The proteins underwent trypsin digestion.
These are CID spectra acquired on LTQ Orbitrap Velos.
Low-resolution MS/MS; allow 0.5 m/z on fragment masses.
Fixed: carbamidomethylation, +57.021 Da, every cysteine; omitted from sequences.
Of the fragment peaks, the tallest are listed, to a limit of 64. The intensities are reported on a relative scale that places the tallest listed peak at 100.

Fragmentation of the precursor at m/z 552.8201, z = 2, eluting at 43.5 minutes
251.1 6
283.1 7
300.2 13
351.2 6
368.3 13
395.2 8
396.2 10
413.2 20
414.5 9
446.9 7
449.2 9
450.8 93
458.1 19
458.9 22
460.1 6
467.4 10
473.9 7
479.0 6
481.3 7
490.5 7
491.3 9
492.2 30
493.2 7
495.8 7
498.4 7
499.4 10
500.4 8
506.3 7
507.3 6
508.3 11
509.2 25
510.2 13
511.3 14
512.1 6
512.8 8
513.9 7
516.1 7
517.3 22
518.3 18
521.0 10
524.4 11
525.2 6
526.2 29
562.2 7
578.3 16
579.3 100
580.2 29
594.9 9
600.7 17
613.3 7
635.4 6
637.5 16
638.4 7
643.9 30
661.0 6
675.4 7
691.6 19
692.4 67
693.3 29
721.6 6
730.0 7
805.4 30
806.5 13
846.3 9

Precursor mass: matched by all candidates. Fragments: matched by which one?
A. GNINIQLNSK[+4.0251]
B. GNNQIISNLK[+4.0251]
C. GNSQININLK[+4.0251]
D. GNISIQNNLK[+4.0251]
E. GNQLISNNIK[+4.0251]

It is E, GNQLISNNIK[+4.0251]. b and y ion matches: 3 for A, 5 for B, 5 for C, 4 for D and 10 for E.

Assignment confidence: almost certain
Identified fragments: 283.1 (b3-NH3), 300.2 (b3), 395.2 (b4-H2O), 396.2 (b4-NH3), 413.2 (b4), 467.4 (y8++), 492.2 (y4), 493.2 (y4 M+1), 508.3 (b5-H2O), 509.2 (b5-NH3), 524.4 (y9++), 526.2 (b5), 562.2 (y5-NH3), 579.3 (y5), 580.2 (y5 M+1), 613.3 (b6), 675.4 (y6-NH3), 692.4 (y6), 693.3 (y6 M+1), 805.4 (y7), 806.5 (y7 M+1)